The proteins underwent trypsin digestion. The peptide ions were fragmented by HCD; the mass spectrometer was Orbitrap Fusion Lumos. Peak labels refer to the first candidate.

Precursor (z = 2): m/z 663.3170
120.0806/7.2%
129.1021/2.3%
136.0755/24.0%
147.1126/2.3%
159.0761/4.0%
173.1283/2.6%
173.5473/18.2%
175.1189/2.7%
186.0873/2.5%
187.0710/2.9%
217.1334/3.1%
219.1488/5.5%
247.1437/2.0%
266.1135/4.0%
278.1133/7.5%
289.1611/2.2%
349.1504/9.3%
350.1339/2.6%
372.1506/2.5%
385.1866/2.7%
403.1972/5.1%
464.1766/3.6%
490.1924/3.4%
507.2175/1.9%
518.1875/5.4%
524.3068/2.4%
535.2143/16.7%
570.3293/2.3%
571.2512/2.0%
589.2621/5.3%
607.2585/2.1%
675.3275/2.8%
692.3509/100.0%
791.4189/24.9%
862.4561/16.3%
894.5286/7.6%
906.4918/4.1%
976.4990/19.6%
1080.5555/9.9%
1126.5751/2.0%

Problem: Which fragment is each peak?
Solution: 692.3509 -> y5+, 791.4189 -> y6+, 136.0755 -> imm(Y), 976.4990 -> y8+, 535.2143 -> b5+, 862.4561 -> y7+, 349.1504 -> int. AYN, 278.1133 -> int. YN, 120.0806 -> imm(F), 518.1875 -> b5-NH3+, 159.0761 -> a2+, 464.1766 -> b4+, 187.0710 -> b2+, 675.3275 -> y5-NH3+, 175.1189 -> y1+, 350.1339 -> b3+, 186.0873 -> int. NA, 507.2175 -> a5+

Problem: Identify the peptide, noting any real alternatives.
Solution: DAYNAVPFSWR
How sure: 0.99
Competing matches: none

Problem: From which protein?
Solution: E3 ubiquitin-protein ligase RNF213 (Rnf213, E9Q555), residues 3650 to 3660.